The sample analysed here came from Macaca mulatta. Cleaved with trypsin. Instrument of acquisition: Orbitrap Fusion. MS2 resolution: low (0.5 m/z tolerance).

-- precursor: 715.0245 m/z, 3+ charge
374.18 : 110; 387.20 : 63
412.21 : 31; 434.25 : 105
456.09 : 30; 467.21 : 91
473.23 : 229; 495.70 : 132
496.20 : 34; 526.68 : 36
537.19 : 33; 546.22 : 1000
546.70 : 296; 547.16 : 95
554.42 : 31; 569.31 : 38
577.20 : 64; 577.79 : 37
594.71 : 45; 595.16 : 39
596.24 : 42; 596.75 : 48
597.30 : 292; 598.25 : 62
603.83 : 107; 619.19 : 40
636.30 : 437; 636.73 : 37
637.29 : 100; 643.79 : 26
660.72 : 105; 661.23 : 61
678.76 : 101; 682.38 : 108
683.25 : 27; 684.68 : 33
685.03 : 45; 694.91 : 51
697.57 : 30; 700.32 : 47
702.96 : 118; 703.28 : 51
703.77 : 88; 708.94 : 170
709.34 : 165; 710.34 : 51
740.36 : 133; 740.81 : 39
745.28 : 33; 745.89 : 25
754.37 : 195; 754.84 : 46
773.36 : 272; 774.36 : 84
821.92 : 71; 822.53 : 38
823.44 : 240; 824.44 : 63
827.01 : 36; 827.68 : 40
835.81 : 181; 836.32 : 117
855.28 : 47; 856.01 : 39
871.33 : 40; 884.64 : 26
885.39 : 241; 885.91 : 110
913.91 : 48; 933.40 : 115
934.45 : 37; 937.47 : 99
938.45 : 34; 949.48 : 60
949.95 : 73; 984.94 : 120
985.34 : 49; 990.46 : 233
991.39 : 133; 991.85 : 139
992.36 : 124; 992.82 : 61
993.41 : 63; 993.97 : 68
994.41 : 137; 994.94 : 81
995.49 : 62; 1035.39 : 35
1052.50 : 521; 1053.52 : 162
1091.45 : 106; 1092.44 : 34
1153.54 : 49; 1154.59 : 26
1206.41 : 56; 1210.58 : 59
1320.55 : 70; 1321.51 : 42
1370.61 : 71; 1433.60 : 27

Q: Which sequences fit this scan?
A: (tmtpro)-EYILNDTGC(cam)HYVGAAR (prob. 0.99)

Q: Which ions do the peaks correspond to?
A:
mz,ion
374.18,y4
387.20,y7^2
434.25,b1
467.21,y8^2
473.23,y5
495.70,y9^2
546.22,y10^2
569.31,a2
597.30,b2
598.25,b2 13C
603.83,y11^2
636.30,y6
660.72,y12^2
682.38,a3
754.37,b10^2
773.36,y7
774.36,y7 13C
823.44,b4
824.44,b4 13C
835.81,b11^2
885.39,b12^2
913.91,b13^2
933.40,y8
934.45,y8 13C
937.47,b5
938.45,b5 13C
949.48,b14^2
984.94,b15^2
990.46,y9
991.39,y9 13C
1052.50,b6
1053.52,b6 13C
1091.45,y10
1092.44,y10 13C
1153.54,b7
1154.59,b7 13C
1206.41,y11
1210.58,b8
1320.55,y12
1321.51,y12 13C
1370.61,b9
1433.60,y13

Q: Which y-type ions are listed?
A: y4, y5, y6, y7, y8, y9, y10, y11, y12 and y13.

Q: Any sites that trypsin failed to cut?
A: No, none.